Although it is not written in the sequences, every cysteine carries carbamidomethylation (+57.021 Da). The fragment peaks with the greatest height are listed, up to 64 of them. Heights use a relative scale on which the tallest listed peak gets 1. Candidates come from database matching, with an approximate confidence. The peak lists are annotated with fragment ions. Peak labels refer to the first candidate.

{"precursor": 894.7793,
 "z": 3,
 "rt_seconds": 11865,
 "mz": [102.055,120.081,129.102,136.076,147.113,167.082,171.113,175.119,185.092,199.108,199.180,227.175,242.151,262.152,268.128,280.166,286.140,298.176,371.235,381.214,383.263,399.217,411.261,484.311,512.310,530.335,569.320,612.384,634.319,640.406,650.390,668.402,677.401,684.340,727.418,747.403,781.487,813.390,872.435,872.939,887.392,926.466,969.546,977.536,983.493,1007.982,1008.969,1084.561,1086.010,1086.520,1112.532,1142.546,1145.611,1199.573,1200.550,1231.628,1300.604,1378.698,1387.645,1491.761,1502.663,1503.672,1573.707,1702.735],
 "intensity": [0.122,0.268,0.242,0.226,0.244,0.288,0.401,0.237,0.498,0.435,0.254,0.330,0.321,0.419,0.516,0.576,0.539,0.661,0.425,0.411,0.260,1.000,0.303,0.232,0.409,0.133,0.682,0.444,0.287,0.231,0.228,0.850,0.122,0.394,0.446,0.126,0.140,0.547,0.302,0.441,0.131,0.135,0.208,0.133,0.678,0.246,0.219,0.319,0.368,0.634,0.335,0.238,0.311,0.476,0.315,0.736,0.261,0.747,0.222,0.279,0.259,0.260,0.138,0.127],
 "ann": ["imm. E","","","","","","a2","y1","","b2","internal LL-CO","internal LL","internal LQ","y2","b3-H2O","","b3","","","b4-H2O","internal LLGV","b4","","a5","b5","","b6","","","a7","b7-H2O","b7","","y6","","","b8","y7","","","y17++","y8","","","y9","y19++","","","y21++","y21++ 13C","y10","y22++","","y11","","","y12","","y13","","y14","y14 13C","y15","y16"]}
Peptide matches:
1. PTSLLGVLQAEADSTSEGLEDAVHSR (99%)
Formula: C112H184N32O44
Calculated monoisotopic mass: 2681.3144 Da
Precursor error: +0.6 ppm
Intensity explained: 59%
Taxon: Homo sapiens
Residues whose order the peaks leave open: P1-T2, D21-H24
Probable co-eluting peptide: PSIIFFDEIDGLAPVR [z=2] - b2 185.09, b3 298.18, b4 411.26, y6 612.38, y10 1084.56, y11 1231.63, y12 1378.70

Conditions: Sample origin: Homo sapiens. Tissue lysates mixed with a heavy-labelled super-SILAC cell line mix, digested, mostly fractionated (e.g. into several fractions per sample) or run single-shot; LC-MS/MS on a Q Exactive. Recorded for this sample: strain: MCF7; material: cell line. The peptide ions were fragmented by HCD.